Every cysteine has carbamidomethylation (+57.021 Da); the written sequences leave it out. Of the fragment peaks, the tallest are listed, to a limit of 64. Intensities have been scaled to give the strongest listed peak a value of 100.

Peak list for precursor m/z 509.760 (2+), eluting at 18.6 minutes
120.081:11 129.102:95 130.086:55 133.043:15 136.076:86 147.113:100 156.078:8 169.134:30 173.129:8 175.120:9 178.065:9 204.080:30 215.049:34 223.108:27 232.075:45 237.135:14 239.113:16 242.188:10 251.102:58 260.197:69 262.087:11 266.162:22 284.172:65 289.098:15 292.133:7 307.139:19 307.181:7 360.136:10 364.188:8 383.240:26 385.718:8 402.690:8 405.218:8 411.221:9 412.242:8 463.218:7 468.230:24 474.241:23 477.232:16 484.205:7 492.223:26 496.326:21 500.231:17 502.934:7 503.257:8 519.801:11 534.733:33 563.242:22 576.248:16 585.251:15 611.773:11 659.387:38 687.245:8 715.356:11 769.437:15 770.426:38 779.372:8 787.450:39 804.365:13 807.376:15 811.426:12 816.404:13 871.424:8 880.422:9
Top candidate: ACQYIVHK 99%
PTMs: only the fixed ones; Formula: C45H71N13O12S; Calculated mass: 1017.5066 Da; Intensity explained: 51%; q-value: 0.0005; Order not shown by the fragments: none
Peaks accounted for:
120.081 11 none
129.102 95 y1-H2O
130.086 55 y1-NH3
133.043 15 Imm-C(cam)
136.076 86 Imm-Y
147.113 100 y1
156.078 8 none
169.134 30 none
173.129 8 none
175.120 9 none
178.065 9 none
204.080 30 a2
215.049 34 none
223.108 27 none
232.075 45 b2
237.135 14 internal VH
239.113 16 none
242.188 10 none
251.102 58 none
260.197 69 none
262.087 11 none
266.162 22 y2-H2O
284.172 65 y2
289.098 15 internal CQ
292.133 7 none
307.139 19 none
307.181 7 none
360.136 10 b3
364.188 8 none
383.240 26 y3
385.718 8 y6-NH3 2+
402.690 8 none
405.218 8 none
411.221 9 none
412.242 8 none
463.218 7 none
468.230 24 none
474.241 23 y7 2+
477.232 16 none
484.205 7 none
492.223 26 none
496.326 21 y4
500.231 17 none
502.934 7 none
503.257 8 none
519.801 11 none
534.733 33 none
563.242 22 none
576.248 16 none
585.251 15 none
611.773 11 none
659.387 38 y5
687.245 8 none
715.356 11 none
769.437 15 none
770.426 38 y6-NH3
779.372 8 none
787.450 39 y6
804.365 13 none
807.376 15 none
811.426 12 none
816.404 13 none
871.424 8 none
880.422 9 none

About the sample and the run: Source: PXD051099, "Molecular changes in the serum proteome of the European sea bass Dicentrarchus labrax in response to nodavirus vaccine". Organism(s): Dicentrarchus labrax. The protein sample was treated with trypsin for digestion. Acquisition was done on Orbitrap Exploris 480.